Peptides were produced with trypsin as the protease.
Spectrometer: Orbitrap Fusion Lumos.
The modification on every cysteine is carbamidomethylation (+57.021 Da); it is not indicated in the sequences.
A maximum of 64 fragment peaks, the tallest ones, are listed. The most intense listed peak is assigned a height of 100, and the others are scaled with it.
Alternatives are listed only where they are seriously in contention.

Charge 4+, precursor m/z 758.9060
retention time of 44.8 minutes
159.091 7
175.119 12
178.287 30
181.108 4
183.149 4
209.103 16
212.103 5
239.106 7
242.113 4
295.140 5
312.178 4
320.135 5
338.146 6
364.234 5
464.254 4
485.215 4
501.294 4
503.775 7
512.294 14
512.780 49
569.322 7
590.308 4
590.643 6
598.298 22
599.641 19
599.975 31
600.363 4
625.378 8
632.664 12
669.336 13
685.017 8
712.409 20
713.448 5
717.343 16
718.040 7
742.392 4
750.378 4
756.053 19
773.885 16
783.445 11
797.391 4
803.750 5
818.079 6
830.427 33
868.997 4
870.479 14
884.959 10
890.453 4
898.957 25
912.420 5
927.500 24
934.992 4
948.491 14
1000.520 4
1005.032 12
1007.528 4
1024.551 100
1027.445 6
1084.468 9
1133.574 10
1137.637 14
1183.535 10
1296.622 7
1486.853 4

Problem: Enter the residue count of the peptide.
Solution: Residues: 28.

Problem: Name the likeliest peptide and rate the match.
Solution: HAEFLAQDDGVIHLLHVLPGSASLSLHR
Match confidence: 0.99

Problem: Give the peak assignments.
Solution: 1024.551 (y10), 512.780 (y10++), 830.427 (b15++), 599.975 (b16+++ isotope), 898.957 (b16++), 927.500 (y9), 598.298 (b5), 712.409 (y6), 599.641 (b16+++), 209.103 (b2), 773.885 (b14++), 717.343 (b13++), 948.491 (b17++), 870.479 (y8), 512.294 (y4), 1137.637 (y11), 669.336 (b6), 632.664 (b17+++), 1005.032 (b18++), 175.119 (y1), 783.445 (y7), 1183.535 (b11), 1084.468 (b10), 625.378 (y5), 503.775 (y10-H2O++), 1296.622 (b12), 569.322 (y11++), 338.146 (b3), 1027.445 (b9), 320.135 (b3-H2O), 364.234 (internal IHL), 912.420 (b8), 485.215 (b4), 464.254 (y9++), 797.391 (b7), 501.294 (internal HLLH), 1486.853 (y14), 181.108 (a2), 242.113 (internal PGS), 312.178 (y2), 1007.528 (y10-NH3), 868.997 (y16++)